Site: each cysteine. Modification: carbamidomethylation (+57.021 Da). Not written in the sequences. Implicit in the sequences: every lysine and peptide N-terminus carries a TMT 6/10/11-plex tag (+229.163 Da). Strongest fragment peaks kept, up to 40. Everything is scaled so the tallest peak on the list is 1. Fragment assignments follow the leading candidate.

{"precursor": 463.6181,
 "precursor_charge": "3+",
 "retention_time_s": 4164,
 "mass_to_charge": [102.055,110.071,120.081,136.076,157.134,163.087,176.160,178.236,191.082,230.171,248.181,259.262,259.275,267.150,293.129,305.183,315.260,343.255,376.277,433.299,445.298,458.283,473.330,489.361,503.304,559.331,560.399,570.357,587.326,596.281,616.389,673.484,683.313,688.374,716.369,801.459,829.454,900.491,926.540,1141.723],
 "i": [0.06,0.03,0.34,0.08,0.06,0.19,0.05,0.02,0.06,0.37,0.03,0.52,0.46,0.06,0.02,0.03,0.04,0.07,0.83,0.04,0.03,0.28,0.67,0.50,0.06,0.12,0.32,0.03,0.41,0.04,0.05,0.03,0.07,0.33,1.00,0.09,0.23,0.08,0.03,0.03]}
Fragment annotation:
- 102.055: imm. E
- 230.171: whole tag
- 315.260: a1
- 343.255: b1
- 376.277: y1
- 458.283: b2
- 489.361: y2
- 559.331: a3
- 560.399: y3
- 587.326: b3
- 673.484: y4
- 688.374: a4
- 716.369: b4
- 801.459: a5
- 829.454: b5
- 900.491: b6
Candidates, best first:
#1 IDEELALK	0.99
PTMs: only the fixed ones | Calculated mass: 1387.8328 Da | Error: -0.3 ppm | Intensity explained: 61% | Cleavages seen: 7 of 7 | Measured neutral mass: 1387.832 Da

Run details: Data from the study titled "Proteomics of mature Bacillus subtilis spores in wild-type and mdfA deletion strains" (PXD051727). Origin (species): Bacillus subtilis PY79. Sample conditions: strain: PY79; material: mature spores; extract: high pH reversed-phase peptide fraction; fraction: 3. Proteolysis was carried out with trypsin. Instrument used: Orbitrap Fusion.